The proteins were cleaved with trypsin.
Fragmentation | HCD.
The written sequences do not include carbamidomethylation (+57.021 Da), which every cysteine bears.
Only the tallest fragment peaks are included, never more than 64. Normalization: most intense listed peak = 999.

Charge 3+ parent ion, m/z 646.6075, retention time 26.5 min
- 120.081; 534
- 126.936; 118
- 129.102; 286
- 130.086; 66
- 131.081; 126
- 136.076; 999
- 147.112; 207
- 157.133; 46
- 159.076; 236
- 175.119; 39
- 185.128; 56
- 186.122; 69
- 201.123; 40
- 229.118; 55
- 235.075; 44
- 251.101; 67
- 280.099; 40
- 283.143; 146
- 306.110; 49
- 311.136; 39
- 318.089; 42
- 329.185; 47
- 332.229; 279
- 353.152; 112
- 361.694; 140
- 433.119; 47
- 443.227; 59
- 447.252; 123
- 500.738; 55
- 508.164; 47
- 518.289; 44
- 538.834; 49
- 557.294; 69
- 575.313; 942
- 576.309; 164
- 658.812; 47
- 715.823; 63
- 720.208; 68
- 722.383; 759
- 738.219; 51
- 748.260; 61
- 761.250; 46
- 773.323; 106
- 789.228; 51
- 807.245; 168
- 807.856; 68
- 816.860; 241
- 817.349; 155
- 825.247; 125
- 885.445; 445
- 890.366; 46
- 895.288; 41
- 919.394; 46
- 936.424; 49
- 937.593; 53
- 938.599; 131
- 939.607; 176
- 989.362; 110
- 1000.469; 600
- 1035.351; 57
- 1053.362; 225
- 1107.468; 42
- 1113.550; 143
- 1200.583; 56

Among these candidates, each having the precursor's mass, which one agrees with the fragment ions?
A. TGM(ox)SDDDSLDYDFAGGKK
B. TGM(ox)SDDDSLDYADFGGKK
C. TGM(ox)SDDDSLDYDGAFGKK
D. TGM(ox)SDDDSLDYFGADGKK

Chosen: D (TGM(ox)SDDDSLDYFGADGKK).

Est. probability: 99%
Ions assigned: 136.076 imm Y; 575.313 y6; 722.383 y7; 1000.469 y9; 120.081 imm F; 885.445 y8; 129.102 y1-18; 332.229 y3; 816.860 y15^2; 159.076 b2; 1053.362 b10; 147.112 y1; 807.245 b8-18; 283.143 int YF-28; 1113.550 y10; 361.694 y7^2; 131.081 a2; 825.247 b8; 447.252 y4; 989.362 b10-64; 773.323 y14^2; 186.122 int GK; 557.294 y6-18; 720.208 b7-18; 807.856 y15-18^2; 130.086 y1-17; 715.823 y13^2; 443.227 y8^2; 1035.351 b10-18; 1200.583 y11; 229.118 int LD; 500.738 y9^2; 738.219 b7; 306.110 b3; 508.164 b5; 433.119 int SDDD; 761.250 b8-64; 890.366 y16^2; 518.289 y5; 235.075 int M(ox)S; 318.089 int SDD; 201.123 int SL; 311.136 int YF